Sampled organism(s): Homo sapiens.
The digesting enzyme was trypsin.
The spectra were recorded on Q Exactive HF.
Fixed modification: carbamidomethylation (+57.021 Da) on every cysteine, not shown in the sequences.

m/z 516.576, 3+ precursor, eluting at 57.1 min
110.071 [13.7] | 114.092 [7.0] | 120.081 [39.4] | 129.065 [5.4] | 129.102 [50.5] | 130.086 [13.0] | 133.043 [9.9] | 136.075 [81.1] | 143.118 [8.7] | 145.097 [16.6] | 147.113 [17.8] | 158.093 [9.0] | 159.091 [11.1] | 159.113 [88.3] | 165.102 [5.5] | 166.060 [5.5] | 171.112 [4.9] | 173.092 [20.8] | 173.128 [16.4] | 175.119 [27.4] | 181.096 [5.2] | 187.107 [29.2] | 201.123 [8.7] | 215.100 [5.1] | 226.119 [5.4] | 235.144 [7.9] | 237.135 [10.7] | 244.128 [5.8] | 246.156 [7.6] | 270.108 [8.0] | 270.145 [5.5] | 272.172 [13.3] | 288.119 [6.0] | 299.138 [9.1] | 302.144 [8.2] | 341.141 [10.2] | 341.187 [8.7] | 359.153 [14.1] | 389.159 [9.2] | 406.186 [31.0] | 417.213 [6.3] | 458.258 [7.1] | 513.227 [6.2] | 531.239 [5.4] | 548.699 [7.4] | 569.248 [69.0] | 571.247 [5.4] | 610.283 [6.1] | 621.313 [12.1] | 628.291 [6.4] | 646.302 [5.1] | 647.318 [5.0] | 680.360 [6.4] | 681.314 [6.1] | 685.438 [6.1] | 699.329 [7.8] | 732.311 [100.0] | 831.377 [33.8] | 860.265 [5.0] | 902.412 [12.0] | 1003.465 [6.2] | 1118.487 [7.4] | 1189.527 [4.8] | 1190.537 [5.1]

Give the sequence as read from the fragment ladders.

The 3+ precursor at m/z 516.576 corresponds to a neutral mass of 1546.706 Da.

y series, reading in from the C-terminus, initial value water plus a proton (19.018):
y1 175.119: +156.101 = R
y2 246.156: +71.037 = A
y3 406.186: +160.030 = C(+57.02)
y4 569.248: +163.062 = Y
y5 732.311: +163.063 = Y
y6 831.377: +99.066 = V
y7 902.412: +71.035 = A
y8 1003.465: +101.053 = T
y9 1118.487: +115.022 = D
y10 1189.527: +71.040 = A
Subtracting the last y ion from MH+: 358.19 = a gap, not read here

b fragments, read from the N-terminus, starting with one proton (1.007):
b2 187.107: +186.100 = possibly S + V
b(n) 646.302: +459.195 = a gap, not read here

b 187.107 plus y 1189.527 differs from the neutral mass plus two protons by 172.09 = possibly A + T

Putting the steps together: {186.100}{172.09}ADTAVYYCAR. This is not a full sequence.

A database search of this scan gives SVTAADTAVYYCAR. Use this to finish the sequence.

186.100 = SV (calculated 186.100)
172.09 = TA (calculated 172.085)
The whole peptide comes to 1546.709 Da, against 1546.706 measured.

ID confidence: 0.99
Annotated peaks: imm(C(cam)) = 133.043, imm(Y) = 136.075, internal AV-CO = 143.118, internal TA-CO = 145.097, y1-NH3 = 158.093, a2 = 159.113, internal AV = 171.112, internal TA = 173.092, internal VT-CO = 173.128, y1 = 175.119, b2 = 187.107, internal VT = 201.123, internal TAA-H2O = 226.119, internal TAA = 244.128, y2 = 246.156, internal ADT-H2O = 270.108, b3-H2O = 270.145, internal ADT = 288.119, internal TAAD = 359.153, y3-NH3 = 389.159, y3 = 406.186, y4 = 569.248, b7-H2O = 628.291, b7 = 646.302, y12^2 = 681.314, b8-H2O = 699.329, y5 = 732.311, y6 = 831.377, y7 = 902.412, y8 = 1003.465, y9 = 1118.487, y10 = 1189.527, y10 isotope = 1190.537